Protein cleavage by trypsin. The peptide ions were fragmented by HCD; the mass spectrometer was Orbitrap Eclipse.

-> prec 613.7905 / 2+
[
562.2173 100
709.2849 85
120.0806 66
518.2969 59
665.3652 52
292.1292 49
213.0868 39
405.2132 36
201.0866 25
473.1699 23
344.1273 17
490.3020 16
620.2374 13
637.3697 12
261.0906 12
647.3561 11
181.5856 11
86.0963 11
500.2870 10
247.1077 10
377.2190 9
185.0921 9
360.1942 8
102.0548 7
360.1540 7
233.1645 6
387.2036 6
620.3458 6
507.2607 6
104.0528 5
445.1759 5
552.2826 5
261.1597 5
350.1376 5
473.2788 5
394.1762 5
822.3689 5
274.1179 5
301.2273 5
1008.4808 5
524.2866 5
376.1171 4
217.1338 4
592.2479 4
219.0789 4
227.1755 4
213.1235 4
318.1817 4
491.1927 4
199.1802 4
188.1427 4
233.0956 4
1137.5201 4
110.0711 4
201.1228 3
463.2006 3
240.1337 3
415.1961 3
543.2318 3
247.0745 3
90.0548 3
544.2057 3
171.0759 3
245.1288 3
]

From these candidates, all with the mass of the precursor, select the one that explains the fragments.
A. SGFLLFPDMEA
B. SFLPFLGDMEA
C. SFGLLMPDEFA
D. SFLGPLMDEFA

A, namely SGFLLFPDMEA. How many b and y ions match? 11 for A, 4 for B, 7 for C and 4 for D.

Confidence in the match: high, 99%
Assigned peaks: 562.2173 y5, 709.2849 y6, 120.0806 immonium F, 518.2969 b5, 665.3652 b6, 292.1292 b3, 213.0868 int PD, 405.2132 b4, 201.0866 y2-H2O, 473.1699 int PDME, 344.1273 int PDM, 490.3020 a5, 637.3697 a6, 261.0906 int ME, 647.3561 b6-H2O, 86.0963 immonium L/I, 500.2870 b5-H2O, 377.2190 a4, 185.0921 int PD-CO, 102.0548 immonium E, 360.1540 int FPD, 233.1645 int FL-CO, 387.2036 b4-H2O, 104.0528 immonium M, 261.1597 int FL, 350.1376 y3, 822.3689 y7, 274.1179 b3-H2O, 1008.4808 b9, 376.1171 int DME, 217.1338 int FP-CO, 219.0789 int DM-CO, 227.1755 int LL, 318.1817 int GFL, 491.1927 int FPDM, 199.1802 int LL-CO, 233.0956 int ME-CO, 1137.5201 b10, 247.0745 int DM, 90.0548 y1, 544.2057 y5-H2O, 245.1288 int FP